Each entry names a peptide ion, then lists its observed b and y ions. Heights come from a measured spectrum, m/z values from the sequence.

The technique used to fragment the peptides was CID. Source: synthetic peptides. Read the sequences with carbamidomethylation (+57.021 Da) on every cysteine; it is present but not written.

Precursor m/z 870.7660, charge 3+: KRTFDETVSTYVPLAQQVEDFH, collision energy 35
285.203   1 b2
303.145   2 y2
418.172   2 y3
451.704   1 y7^2
489.256   2 b8^2
547.215   3 y4
583.296   3 b10^2
592.291   21 y10^2
641.825   7 y11^2
646.283   5 y5
648.346   2 b5
664.828   11 b11^2
714.362   100 b12^2
723.357   2 y12^2
762.888   2 b13^2
774.342   4 y6
777.389   2 b6
817.396   1 y14^2
819.430   10 b14^2
854.949   9 b15^2
878.437   2 b7
902.400   5 y7
918.978   6 b16^2
973.437   9 y8
977.505   4 b8
983.007   7 b17^2
1032.542   8 b18^2
1064.537   1 b9
1086.521   3 y9
1097.063   9 b19^2
1154.576   11 b20^2
1165.585   2 b10
1183.574   81 y10
1228.111   9 b21^2
1282.643   7 y11
1328.648   3 b11
1427.717   13 b12
1445.706   1 y12

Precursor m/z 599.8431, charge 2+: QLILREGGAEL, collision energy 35
242.150   15 b2
261.145   12 y2
332.182   5 y3
355.234   27 b3
389.203   5 y4
422.730   2 y8^2
434.256   1 b8^2
446.225   11 y5
468.318   11 b4
469.775   11 b9^2
479.272   12 y9^2
534.296   100 b10^2
535.814   6 y10^2
575.267   17 y6
624.419   11 b5
731.368   56 y7
753.462   10 b6
810.483   11 b7
844.452   59 y8
867.505   10 b8
938.542   23 b9
957.536   56 y9
1067.584   4 b10
1070.620   2 y10

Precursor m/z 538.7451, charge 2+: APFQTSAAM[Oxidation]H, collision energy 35
156.077   10 y1
169.097   7 b2
303.112   8 y2
316.166   13 b3
317.137   2 y6^2
374.149   18 y3
381.166   4 y7^2
444.224   28 b4
445.186   48 y4
454.700   24 y8^2
503.227   80 y9^2
532.218   16 y5
545.272   7 b5
632.304   8 b6
633.266   100 y6
703.341   6 b7
761.325   24 y7
774.378   6 b8
908.393   37 y8
921.413   19 b9

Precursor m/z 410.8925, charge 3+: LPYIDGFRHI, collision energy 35
211.144   4 b2
315.180   17 y5^2
429.235   2 y7^2
510.767   44 y8^2
550.288   7 b9^2
559.293   100 y9^2
602.318   4 b5
629.352   2 y5
744.379   2 y6

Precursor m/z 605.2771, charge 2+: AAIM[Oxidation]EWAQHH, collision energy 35
256.166   7 b3
293.136   7 y2
403.201   21 b4
404.180   14 y6^2
421.194   10 y3
477.698   45 y7^2
492.231   59 y4
527.742   7 b9^2
532.244   28 b5
534.240   100 y8^2
569.759   34 y9^2
678.311   48 y5
718.323   24 b6
789.360   24 b7
807.353   45 y6
917.419   14 b8
954.389   34 y7
1054.477   17 b9

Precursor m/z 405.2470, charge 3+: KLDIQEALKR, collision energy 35
175.119   4 y1
242.186   2 b2
244.171   13 y4^2
299.682   3 b5^2
303.214   6 y2
308.692   2 y5^2
357.213   3 b3
364.203   4 b6^2
372.722   2 y6^2
399.721   30 b7^2
416.298   9 y3
429.264   18 y7^2
470.297   5 b4
486.777   37 y8^2
487.335   32 y4
543.319   100 y9^2
598.356   2 b5
616.378   7 y5
727.398   3 b6
744.436   2 y6

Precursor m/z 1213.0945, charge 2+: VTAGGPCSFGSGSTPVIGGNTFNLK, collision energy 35
374.240   2 y3
521.308   4 y4
622.356   4 y5
643.287   3 b7
736.399   3 y6
793.420   9 y7
850.442   65 y8
877.387   5 b9
934.409   3 b10
963.526   43 y9
1020.496   25 y20^2
1021.441   8 b11
1049.007   9 y21^2
1062.594   3 y10
1077.518   23 y22^2
1078.462   9 b12
1113.036   25 y23^2
1159.647   100 y11
1163.560   2 y24^2
1165.494   6 b13
1260.695   20 y12
1266.542   13 b14
1347.727   9 y13
1404.748   19 y14
1462.663   13 b16
1491.780   10 y15
1548.802   31 y16
1575.747   18 b17
1632.769   3 b18
1689.790   2 b19
1695.870   9 y17
1782.902   6 y18
1803.833   2 b20

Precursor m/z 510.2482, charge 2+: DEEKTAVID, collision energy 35
245.077   10 b2
247.129   29 y2
346.197   4 y3
374.119   5 b3
387.187   8 b7^2
417.234   3 y4
443.729   93 b8^2
452.735   4 y8^2
502.214   6 b4
518.282   1 y5
603.262   3 b5
646.377   10 y6
674.299   7 b6
773.368   100 b7
775.420   25 y7
886.452   29 b8

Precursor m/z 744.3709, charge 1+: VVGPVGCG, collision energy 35
293.091   3 y3
353.218   4 b4
452.287   11 b5
489.213   21 y5
509.308   9 b6
546.234   100 y6
645.302   3 y7
669.339   25 b7

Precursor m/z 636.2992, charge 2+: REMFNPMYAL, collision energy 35
203.139   4 y2
366.202   4 y3
388.181   2 b6^2
417.191   1 b3
453.702   5 b7^2
535.233   45 b8^2
564.260   2 b4
570.752   100 b9^2
594.296   11 y5
678.303   13 b5
708.339   1 y6
906.396   12 b7
1069.459   14 b8
1140.496   3 b9

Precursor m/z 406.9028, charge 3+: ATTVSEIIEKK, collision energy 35
173.092   12 b2
275.208   3 y2
315.713   6 y5^2
423.750   3 y7^2
473.284   9 y8^2
523.808   100 y9^2
574.332   9 y10^2